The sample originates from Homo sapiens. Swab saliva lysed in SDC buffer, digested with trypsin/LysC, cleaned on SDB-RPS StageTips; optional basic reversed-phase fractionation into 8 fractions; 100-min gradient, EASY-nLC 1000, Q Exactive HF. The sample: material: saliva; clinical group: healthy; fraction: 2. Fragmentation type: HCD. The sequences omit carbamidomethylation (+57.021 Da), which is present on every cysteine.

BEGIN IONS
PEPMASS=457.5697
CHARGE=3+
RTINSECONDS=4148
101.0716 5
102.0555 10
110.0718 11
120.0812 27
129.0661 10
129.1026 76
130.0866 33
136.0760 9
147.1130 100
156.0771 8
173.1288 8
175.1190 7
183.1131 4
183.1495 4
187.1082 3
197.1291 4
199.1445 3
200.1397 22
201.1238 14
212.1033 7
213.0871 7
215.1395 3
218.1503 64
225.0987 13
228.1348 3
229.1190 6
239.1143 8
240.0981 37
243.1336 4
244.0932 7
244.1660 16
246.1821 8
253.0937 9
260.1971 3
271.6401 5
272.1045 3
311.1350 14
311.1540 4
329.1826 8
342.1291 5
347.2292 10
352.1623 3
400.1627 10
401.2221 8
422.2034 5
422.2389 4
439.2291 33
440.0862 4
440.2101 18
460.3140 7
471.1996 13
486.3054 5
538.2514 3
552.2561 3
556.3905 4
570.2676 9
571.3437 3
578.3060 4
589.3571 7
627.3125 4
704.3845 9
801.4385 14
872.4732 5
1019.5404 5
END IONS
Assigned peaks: y1 +K at 147.1130; y2 +V at 246.1821; y3 +T at 347.2292; y4 +L at 460.3140; y5 +E at 589.3571; y6 +D at 704.3845; y7 +P at 801.4385; y7++ at 401.2221; y8 +A at 872.4732; y9 +F at 1019.5404; b3 +VN[Deamidated]H at 352.1623; b5 +FA at 570.2676; y1-H2O at 129.1026; y1-NH3 at 130.0866; y5-H2O at 571.3437; y11-H2O++ at 627.3125; b5-H2O at 552.2561; a2 at 187.1082; int PDE at 342.1291; int N[Deamidated]HF at 400.1627; int N[Deamidated]HFA at 471.1996; imm(E) at 102.0555; imm(H) at 110.0718; imm(F) at 120.0812
Likeliest peptide: VN[Deamidated]HFAPDELTVK, probability 99%
Mods: deamidation on N2
Intensity explained: 49%
Order not fixed by the main ion series: V1-H3